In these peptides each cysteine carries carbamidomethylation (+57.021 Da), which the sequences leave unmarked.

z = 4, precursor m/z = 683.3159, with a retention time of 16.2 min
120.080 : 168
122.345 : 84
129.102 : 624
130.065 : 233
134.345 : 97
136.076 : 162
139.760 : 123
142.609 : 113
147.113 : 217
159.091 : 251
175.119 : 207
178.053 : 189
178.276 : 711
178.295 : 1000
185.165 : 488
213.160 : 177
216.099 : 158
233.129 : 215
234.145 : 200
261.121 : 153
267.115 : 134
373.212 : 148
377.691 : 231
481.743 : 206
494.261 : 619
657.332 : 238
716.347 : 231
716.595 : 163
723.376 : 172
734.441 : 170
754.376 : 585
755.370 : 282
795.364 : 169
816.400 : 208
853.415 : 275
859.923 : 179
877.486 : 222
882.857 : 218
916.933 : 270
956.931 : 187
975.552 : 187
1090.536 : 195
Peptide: IVLNGHEEQNHESTWSDPYPYSK
Match confidence: probable, 90%
Lower-ranked matches: none found
PTMs: none | Precursor mass error: -0.5 ppm | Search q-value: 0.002 | Precursor neutral mass: 2729.234 Da
Fragment annotation: y1-H2O = 129.102; Imm-Y = 136.076; y1 = 147.113; Imm-W = 159.091; a2 = 185.165; b2 = 213.160; y2 = 234.145; y6^2+ = 377.691; y4 = 494.261; y5 = 657.332; y6 = 754.376

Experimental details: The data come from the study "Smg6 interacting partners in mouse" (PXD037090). Sampled organism(s): Mus musculus. The study asks how the NMD endonuclease SMG6 acts in male germ cells and whether it links to the chromatoid body and the piRNA pathway. Testis lysates from adult mice were immunoprecipitated with anti-SMG6, anti-SMG7 or rabbit IgG control, and the bound proteins were identified by mass spectrometry. Experimental condition: material: chromatoid body from testis; genotype: Smg6 germ-cell conditional knockout (Ngn3-Cre); extract: DDX4 immunoprecipitation (chromatoid body isolation). The sample was digested using trypsin. Acquisition: HCD on LTQ Orbitrap Elite.